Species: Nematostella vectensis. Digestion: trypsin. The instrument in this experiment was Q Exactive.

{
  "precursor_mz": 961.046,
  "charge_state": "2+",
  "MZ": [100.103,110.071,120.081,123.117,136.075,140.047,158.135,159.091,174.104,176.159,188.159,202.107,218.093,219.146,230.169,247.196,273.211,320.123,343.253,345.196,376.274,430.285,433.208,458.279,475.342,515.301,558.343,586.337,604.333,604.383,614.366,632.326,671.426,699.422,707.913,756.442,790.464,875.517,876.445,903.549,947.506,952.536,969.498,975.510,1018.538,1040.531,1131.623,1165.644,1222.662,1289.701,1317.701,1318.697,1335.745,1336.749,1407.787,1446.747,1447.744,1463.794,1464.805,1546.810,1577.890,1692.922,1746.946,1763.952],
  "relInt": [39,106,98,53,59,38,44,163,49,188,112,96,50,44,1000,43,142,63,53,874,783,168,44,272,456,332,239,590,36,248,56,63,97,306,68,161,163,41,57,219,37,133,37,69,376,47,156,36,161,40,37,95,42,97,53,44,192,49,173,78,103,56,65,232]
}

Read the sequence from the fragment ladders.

The precursor sits at m/z 961.046 with charge 2+, so the neutral mass is 1920.077 Da.

Reading from the C-terminal end, the y series starts at water plus a proton (19.018):
y1 376.274: +357.256 = K(+229.16)
y2 475.342: +99.068 = V
y3 604.383: +129.041 = a mass that would fit E
y4 790.464: +186.081 = W
y5 903.549: +113.085 = L/I
y7 1165.644: +262.095 = a mass that would fit D + F, or M + M
y8 1222.662: +57.018 = G
y9 1335.745: +113.083 = L/I
y? 1463.794: +128.049 = a mass that would fit Q, or A + G
Last y -> MH+ (whole peptide): 457.29 = a mass that would fit D + L/I, or E + V, after taking off the terminal +229.16

b ions: N-terminus first, starting mass one proton (1.007):
b1 345.196: +344.189 = D with the terminal +229.16
b2 458.279: +113.083 = L/I
b3 515.301: +57.022 = G
b4 586.337: +71.036 = A
b5 699.422: +113.085 = L/I
b6 756.442: +57.020 = G
b8 1018.538: +262.096 = a mass that would fit D + F, or M + M
b9 1131.623: +113.085 = L/I
b10 1317.701: +186.078 = W
b11 1446.747: +129.046 = a mass that would fit E
End of the b ladder to MH+ - H2O: 456.33 = a mass that would fit K(+229.16) + V

These singly charged ions give only part of the sequence: (tmt)-DLGALG<262.096>LW<129.046>VK(tmt). Read L as L or I.

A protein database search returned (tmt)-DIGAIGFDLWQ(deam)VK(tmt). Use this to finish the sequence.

262.096 Da is FD, whose residues add up to 262.095.
129.046 Da is Q(deam), whose residues add up to 129.043.
The peptide's calculated mass is 1920.076 Da.

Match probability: 99%
Fragment assignments: 376.27 y1 +K(tmt), 475.34 y2 +V, 604.38 y3 +Q(deam), 790.46 y4 +W, 903.55 y5 +L, 1165.64 y7 +FD, 1222.66 y8 +G, 1335.75 y9 +I, 1463.79 y11 +GA, 345.20 b1 +(tmt)-D, 458.28 b2 +I, 515.30 b3 +G, 586.34 b4 +A, 699.42 b5 +I, 756.44 b6 +G, 1018.54 b8 +FD, 1131.62 b9 +L, 1317.70 b10 +W, 1446.75 b11 +Q(deam), 430.29 a2, 558.34 a4, 671.43 a5, 1289.70 a10, 952.54 p-NH3²⁺, 320.12 int(GFD), 433.21 int(IGFD), 120.08 imm. F, 159.09 imm. W, 230.17 tag ion